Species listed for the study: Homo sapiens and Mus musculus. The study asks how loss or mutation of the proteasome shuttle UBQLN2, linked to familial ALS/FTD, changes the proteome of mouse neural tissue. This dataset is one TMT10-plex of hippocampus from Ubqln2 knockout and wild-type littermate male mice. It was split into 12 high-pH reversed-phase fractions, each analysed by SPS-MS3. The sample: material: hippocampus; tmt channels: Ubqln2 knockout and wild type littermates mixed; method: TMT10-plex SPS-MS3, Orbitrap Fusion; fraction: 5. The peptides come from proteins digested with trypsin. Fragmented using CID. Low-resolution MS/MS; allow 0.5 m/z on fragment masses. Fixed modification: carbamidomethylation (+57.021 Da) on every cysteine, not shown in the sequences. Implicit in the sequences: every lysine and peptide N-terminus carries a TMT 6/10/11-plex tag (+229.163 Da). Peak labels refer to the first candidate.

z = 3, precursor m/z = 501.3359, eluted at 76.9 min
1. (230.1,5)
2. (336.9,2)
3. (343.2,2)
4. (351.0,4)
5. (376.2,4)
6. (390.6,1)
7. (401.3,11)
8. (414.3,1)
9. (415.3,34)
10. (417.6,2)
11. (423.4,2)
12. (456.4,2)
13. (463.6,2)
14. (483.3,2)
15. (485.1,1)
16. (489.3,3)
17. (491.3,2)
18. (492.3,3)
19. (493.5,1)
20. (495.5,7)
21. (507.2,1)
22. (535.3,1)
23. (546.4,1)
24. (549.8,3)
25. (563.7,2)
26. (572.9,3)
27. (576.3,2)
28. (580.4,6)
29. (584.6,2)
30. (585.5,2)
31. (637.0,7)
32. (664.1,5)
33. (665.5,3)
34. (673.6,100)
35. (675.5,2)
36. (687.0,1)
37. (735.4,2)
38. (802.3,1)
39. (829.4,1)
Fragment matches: {"y1 +K": 376.2, "y2 +I": 489.3, "y4 +PS": 673.6, "y5++ +E": 401.3, "y6++ +K": 580.4, "b1 +L": 343.2, "b3++ +KE": 415.3, "p-H2O+++": 495.5}
Call: LKEPSIK, weak, 55%; LKEPSLK, weak, 40%
Precursor neutral mass: 1500.986 Da